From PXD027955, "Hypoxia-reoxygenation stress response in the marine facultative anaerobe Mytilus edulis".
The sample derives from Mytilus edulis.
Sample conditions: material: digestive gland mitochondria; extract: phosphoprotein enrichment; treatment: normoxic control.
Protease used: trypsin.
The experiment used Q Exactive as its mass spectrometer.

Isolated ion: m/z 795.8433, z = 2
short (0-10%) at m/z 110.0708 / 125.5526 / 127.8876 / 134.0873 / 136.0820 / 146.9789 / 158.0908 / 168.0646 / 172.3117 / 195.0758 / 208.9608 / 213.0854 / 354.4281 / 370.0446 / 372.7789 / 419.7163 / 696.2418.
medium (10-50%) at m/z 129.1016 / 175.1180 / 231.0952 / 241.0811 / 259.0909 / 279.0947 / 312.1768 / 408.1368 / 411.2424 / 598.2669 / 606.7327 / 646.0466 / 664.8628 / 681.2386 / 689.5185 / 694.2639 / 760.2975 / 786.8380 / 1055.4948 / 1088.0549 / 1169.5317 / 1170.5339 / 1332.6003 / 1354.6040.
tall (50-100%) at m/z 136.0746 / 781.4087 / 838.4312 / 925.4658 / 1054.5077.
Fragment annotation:
mz,ion
175.1180,y1+
312.1768,y2+
411.2424,y3+
781.4087,y6+
838.4312,y7+
419.7163,y7++
925.4658,y8+
1054.5077,y9+
1169.5317,y10+
1332.6003,y11+
259.0909,b2+
158.0908,y1-NH3+
241.0811,b2-H2O+
231.0952,a2+
786.8380,p-H2O++
279.0947,int YD
408.1368,int EYD
110.0708,imm H
136.0746,imm Y
1170.5339,y10+ isotope
Peptide: EEYDESGPC[Carbamidomethyl]IVHR - 0.99
Formula: C66H99N19O25S
Precursor mass error: -3.8 ppm
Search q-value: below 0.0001
Taxon: Mytilus edulis
Neutral mass: 1589.672 Da